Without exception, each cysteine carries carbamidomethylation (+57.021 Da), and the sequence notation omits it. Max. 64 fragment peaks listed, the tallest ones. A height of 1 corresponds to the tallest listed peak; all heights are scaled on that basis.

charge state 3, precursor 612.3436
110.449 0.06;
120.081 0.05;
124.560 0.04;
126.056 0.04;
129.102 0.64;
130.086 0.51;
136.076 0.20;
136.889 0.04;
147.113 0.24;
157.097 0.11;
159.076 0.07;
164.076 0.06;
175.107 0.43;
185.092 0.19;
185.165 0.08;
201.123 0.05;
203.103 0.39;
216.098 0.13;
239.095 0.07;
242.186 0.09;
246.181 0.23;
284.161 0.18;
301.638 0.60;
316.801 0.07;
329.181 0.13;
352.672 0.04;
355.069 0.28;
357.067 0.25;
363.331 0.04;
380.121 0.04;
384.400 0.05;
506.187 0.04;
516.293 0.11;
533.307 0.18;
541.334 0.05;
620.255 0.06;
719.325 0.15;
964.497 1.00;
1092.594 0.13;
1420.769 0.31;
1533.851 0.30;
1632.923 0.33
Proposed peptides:
  TTVLTNLKPETEYVVK (0.99)
Mods: none
Calculated monoisotopic mass: 1834.0088 Da
Error: +0.1 ppm
Matched intensity: 70%
Bond coverage: 7 of 15
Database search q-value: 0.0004
Stretches of unproven order: T5-L7, P9-V14
Fragment annotation:
y(1)-H2O: 129.102
y(1)-NH3: 130.086
imm. Y: 136.076
y(1): 147.113
a(2): 175.107
b(2)-H2O: 185.092
internal TV: 201.123
b(2): 203.103
internal TN: 216.098
internal LK: 242.186
y(2): 246.181
b(3)-H2O: 284.161
internal LTN: 329.181
internal PETEY: 620.255
internal PETEYV: 719.325
y(8): 964.497
y(9): 1092.594
y(12): 1420.769
y(13): 1533.851
y(14): 1632.923

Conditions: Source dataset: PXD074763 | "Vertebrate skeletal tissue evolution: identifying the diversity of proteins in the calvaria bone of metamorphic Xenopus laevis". Species of origin: Xenopus laevis. Stage NF60 calvaria cleaned with collagenase/trypsin and dried, chondroitinase-treated, then extracted sequentially with 4 M guanidine (E1) and 0.5 M EDTA (E2). SP3 cleanup and trypsin digestion, reversed-phase nanoLC on UltiMate 3000 with Q Exactive HF-X, HCD. Sample conditions: material: calvaria bone (frontoparietal); time: stage NF60 (metamorphic tadpole). The sample was digested using trypsin. The spectra were recorded on Q Exactive HF-X. Where isotope peaks gave a fragment's charge, it was converted to its singly charged m/z.